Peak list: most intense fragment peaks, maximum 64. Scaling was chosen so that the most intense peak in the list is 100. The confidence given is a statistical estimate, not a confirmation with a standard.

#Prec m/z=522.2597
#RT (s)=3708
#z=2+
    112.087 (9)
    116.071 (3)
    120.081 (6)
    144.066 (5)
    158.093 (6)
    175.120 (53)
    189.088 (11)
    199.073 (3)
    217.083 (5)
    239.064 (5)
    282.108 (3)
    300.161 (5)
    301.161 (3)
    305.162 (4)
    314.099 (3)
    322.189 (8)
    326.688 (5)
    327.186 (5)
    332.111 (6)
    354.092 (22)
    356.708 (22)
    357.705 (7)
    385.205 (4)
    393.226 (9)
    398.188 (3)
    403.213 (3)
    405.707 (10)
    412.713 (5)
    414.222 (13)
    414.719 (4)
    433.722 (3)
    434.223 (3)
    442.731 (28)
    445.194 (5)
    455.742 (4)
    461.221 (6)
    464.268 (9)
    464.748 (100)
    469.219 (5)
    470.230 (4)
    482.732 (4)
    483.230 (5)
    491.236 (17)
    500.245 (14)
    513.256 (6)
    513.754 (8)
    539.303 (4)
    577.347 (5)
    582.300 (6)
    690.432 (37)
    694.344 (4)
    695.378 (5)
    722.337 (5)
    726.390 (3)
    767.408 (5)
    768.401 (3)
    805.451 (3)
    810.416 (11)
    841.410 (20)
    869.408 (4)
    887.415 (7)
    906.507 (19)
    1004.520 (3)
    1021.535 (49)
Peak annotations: 112.09 (immonium R-NH3), 120.08 (immonium F), 158.09 (y1-NH3), 175.12 (y1), 239.06 (b2), 305.16 (y2-NH3), 322.19 (y2), 354.09 (b3), 393.23 (y3), 464.27 (y4), 513.26 (prec-H2O++), 513.75 (prec-NH3++), 577.35 (y5), 690.43 (y6), 694.34 (a7), 722.34 (b7), 805.45 (y7), 841.41 (a8), 869.41 (b8), 906.51 (y8)
Suggested sequence: DTDILAAFR with a sodium ion in place of a proton (+21.982 Da) (unlocalised)
Estimated probability: 90%

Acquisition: The proteins had been digested by trypsin. Fragmentation was carried out by HCD.